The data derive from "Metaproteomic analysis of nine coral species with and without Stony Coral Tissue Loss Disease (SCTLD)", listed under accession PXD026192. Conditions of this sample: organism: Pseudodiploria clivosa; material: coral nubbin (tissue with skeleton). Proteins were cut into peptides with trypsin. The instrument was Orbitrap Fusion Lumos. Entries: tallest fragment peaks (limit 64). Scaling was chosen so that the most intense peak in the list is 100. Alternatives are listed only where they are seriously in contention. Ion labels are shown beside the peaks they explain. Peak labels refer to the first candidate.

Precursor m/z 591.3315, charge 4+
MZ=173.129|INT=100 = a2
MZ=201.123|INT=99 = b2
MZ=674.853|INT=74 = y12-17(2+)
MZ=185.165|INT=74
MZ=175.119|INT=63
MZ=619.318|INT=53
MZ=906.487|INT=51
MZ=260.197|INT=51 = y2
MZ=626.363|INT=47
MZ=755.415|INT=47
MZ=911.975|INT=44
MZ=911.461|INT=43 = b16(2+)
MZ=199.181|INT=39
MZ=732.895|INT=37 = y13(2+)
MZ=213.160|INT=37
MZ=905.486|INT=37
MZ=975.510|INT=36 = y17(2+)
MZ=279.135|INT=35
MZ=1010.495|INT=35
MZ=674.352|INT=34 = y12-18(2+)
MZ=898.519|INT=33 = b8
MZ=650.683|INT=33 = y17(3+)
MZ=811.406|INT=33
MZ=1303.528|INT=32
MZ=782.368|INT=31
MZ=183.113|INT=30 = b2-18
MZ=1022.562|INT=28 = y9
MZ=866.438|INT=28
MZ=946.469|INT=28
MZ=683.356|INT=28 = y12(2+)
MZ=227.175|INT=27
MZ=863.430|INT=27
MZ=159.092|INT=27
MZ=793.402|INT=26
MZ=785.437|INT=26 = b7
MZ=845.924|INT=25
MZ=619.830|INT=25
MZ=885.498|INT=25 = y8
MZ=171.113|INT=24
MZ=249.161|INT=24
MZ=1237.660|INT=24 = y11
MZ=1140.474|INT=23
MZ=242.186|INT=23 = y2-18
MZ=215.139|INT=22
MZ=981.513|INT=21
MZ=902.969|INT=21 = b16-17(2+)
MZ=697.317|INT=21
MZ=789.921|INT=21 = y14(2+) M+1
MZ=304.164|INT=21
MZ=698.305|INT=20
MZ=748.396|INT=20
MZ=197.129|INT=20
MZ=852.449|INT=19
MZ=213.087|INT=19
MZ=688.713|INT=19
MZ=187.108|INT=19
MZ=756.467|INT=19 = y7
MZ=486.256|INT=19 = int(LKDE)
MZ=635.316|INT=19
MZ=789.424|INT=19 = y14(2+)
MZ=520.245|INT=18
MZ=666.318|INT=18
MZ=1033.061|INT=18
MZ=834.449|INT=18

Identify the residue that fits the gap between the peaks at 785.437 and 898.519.
For a gap of 113.082, the match is leucine or isoleucine (L/I), with residue mass 113.084.

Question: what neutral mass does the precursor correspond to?
2361.297 Da, the result of (m/z minus 1.00728) times 4.

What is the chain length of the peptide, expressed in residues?
The peptide is 21 residues long.

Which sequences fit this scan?
VTVLKDELVQSQHEQSPAIIK (very high, 99%)

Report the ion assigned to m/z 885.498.
It is y8 at m/z 885.498: the last 8 residues (EQSPAIIK), charge 1+.

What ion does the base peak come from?
Peak at m/z 173.129, assigned a2: the first 2 residues (VT), charge 1+, minus CO.

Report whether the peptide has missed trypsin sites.
It contains 1, located after K5.